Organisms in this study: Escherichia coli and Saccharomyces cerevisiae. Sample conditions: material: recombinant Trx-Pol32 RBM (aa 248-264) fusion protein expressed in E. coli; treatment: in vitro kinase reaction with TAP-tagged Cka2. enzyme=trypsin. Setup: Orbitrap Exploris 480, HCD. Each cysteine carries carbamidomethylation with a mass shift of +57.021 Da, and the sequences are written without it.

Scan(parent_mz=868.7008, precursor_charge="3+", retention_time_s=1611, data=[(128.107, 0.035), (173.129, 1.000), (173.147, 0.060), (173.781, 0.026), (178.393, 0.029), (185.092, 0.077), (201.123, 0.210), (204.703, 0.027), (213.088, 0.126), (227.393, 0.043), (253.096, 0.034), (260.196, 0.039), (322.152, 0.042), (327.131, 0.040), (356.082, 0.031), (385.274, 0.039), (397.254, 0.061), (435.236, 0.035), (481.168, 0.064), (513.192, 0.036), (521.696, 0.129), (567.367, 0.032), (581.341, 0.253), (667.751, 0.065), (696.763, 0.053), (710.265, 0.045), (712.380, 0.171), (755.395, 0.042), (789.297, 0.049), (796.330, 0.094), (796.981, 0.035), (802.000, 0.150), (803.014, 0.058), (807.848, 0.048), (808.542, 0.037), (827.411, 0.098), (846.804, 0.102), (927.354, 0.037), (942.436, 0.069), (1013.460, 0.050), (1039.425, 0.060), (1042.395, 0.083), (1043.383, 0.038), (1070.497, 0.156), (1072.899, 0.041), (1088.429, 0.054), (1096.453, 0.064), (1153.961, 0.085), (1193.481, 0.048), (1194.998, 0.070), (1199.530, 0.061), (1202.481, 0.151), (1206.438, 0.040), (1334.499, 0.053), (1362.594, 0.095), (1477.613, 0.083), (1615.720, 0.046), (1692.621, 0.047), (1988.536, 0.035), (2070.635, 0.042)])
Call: TVPDNGNYEHDYEGADDMPSHIK
Conf.: 0.99
Modified residues: none | Chemical formula: C110H158N30O42S | Organism: Escherichia coli | Neutral mass: 2603.081 Da
Peak identities:
173.129: a2
185.092: internal PS
201.123: b2
213.088: internal PD
260.196: y2
322.152: internal PSH
327.131: internal PDN
397.254: y3
435.236: internal PSHI
581.341: y5
712.380: y6
796.330: b14^2
802.000: y21^3
807.848: y14^2
827.411: y7
942.436: y8
1013.460: y9
1039.425: y18^2
1070.497: y10
1096.453: y19^2
1153.961: y20^2
1193.481: y21-18^2
1199.530: y11
1202.481: y21^2
1362.594: y12
1477.613: y13